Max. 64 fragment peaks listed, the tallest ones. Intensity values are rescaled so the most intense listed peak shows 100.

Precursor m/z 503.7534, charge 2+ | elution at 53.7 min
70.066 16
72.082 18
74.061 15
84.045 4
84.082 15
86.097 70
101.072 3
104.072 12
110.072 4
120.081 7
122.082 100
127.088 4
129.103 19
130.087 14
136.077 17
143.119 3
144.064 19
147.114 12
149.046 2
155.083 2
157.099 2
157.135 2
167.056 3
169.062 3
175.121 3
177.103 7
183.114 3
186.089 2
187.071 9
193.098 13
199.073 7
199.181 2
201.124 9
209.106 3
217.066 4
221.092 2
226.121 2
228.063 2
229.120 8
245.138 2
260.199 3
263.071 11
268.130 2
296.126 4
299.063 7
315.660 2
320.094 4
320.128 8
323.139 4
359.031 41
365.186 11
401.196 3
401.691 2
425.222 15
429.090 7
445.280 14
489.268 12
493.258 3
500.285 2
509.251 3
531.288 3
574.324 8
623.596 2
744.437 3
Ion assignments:
Imm-E-H2O: 84.045
Imm-K-NH3: 84.082
Imm-L/I: 86.097
Imm-Q: 101.072
y1-H2O: 129.103
y1-NH3: 130.087
y1: 147.114
b2-CH4SO: 199.073
y2: 260.199
b2: 263.071
b3: 320.094
y4: 445.280
y5: 574.324
y7: 744.437
Assignment: M[Oxidation]DGLEGQLK (almost certain)
Molecular formula: C41H71N11O16S
Calculated mass: 1005.4801 Da
Precursor mass error: +12.1 ppm
Bond coverage: 6 of 8
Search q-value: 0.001

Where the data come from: Species in the dataset: Ixodes scapularis and Oryctolagus cuniculus. Conditions of this sample: extract: urea protein extract, trypsin digest. The protease used was trypsin. The measurements were made on Q Exactive HF.